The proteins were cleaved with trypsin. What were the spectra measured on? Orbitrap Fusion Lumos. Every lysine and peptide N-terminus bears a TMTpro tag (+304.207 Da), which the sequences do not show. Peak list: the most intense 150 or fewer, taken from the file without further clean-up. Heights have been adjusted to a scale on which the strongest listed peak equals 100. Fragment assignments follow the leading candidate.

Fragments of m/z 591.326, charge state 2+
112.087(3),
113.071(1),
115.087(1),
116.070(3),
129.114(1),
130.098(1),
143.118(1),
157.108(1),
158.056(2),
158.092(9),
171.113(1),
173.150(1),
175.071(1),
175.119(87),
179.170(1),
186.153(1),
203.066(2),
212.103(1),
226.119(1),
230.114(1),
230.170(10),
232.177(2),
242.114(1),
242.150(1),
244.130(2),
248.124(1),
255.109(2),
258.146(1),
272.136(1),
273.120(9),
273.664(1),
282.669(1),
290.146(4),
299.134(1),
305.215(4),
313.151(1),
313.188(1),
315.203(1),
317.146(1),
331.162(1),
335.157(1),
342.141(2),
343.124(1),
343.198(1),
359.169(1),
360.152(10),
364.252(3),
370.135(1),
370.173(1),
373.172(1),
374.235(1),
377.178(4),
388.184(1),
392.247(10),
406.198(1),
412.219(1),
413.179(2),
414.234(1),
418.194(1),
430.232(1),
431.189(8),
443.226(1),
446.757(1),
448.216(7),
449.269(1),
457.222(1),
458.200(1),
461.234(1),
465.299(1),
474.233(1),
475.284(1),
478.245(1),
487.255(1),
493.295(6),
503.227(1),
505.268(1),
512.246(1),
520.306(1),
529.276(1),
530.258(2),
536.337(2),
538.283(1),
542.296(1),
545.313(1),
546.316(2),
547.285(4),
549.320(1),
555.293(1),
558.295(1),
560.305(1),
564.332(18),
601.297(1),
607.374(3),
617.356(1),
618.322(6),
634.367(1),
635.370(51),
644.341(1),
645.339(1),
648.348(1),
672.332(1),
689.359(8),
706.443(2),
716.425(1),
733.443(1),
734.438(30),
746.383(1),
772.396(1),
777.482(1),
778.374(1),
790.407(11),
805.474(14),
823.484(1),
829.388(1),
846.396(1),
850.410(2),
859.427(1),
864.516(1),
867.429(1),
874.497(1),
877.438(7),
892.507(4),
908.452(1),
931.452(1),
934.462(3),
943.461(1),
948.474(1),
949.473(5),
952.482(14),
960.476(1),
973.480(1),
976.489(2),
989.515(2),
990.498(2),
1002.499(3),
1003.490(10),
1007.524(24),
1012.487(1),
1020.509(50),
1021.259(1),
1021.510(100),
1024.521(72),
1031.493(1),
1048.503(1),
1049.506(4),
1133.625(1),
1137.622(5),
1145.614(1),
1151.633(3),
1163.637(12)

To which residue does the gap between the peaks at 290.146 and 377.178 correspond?
Spacing 87.032 -> serine (S), residue mass 87.032.

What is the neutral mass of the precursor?
That works out to 1180.637 Da: (m/z − 1.00728) × 2.

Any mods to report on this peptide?
Nope.

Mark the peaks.
m/z 175.119: y1 +R
m/z 290.146: y2 +D
m/z 377.178: y3 +S
m/z 448.216: y4 +A
m/z 547.285: y5 +V
m/z 618.322: y6 +A
m/z 689.359: y7 +A
m/z 790.407: y8 +T
m/z 392.247: b1 +S
m/z 493.295: b2 +T
m/z 564.332: b3 +A
m/z 635.370: b4 +A
m/z 734.438: b5 +V
m/z 805.474: b6 +A
m/z 892.507: b7 +S
m/z 157.108: y1-18
m/z 158.092: y1-17
m/z 272.136: y2-18
m/z 273.120: y2-17
m/z 359.169: y3-18
m/z 360.152: y3-17
m/z 431.189: y4-17
m/z 529.276: y5-18
m/z 530.258: y5-17
m/z 601.297: y6-17
m/z 672.332: y7-17
m/z 772.396: y8-18
m/z 475.284: b2-18
m/z 546.316: b3-18
m/z 617.356: b4-18
m/z 716.425: b5-18
m/z 874.497: b7-18
m/z 989.515: b8-18
m/z 364.252: a1
m/z 465.299: a2
m/z 536.337: a3
m/z 607.374: a4
m/z 706.443: a5
m/z 777.482: a6
m/z 864.516: a7
m/z 143.118: internal-AV-28
m/z 171.113: internal-AV
m/z 175.071: internal-SD-28
m/z 203.066: internal-SD
m/z 226.119: internal-TAA-18
m/z 242.150: internal-AAV
m/z 244.130: internal-TAA
m/z 258.146: internal-VAS
m/z 313.188: internal-AAVA
m/z 343.198: internal-TAAV
m/z 373.172: internal-VASD
m/z 112.087: imm(R-17)
m/z 129.114: imm(R)
m/z 305.215: cleaved tag

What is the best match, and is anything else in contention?
* STAAVASDR (99%)